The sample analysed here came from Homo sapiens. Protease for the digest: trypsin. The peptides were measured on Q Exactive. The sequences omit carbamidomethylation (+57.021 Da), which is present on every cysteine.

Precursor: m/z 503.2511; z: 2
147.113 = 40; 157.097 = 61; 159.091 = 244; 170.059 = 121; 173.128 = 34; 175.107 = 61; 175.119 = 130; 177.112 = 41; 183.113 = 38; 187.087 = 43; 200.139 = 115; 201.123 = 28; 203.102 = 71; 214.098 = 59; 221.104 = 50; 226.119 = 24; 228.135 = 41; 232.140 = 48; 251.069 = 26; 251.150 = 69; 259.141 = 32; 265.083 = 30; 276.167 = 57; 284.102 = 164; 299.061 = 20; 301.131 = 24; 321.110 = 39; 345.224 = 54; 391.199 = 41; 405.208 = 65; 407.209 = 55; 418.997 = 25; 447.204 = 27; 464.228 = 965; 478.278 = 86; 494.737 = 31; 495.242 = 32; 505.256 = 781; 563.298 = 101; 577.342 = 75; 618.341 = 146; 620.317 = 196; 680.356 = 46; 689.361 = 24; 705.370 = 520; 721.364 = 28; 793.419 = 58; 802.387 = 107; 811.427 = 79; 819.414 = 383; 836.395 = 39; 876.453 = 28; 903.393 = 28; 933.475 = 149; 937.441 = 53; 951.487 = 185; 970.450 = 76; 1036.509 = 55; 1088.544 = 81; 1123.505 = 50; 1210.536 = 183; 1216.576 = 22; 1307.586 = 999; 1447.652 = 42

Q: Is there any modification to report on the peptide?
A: None.

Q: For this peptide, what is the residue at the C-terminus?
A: Arginine (R).

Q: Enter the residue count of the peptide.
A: 8 residues long.

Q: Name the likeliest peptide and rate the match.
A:
#1 WNSLCLGR - 99%

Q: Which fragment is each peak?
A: 175.119 y1; 232.140 y2; 345.224 y3; 505.256 y4; 618.341 y5; 705.370 y6; 819.414 y7; 301.131 b2; 802.387 y7-17; 284.102 b2-17; 494.737 precursor-17^2; 159.091 Imm-W; 495.242 precursor-17^2 13C

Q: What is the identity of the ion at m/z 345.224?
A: m/z 345.224 is identified as y3, representing the last 3 residues (LGR), charge 1+.

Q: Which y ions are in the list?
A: y1, y2, y3, y4, y5, y6 and y7.

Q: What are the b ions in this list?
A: b2.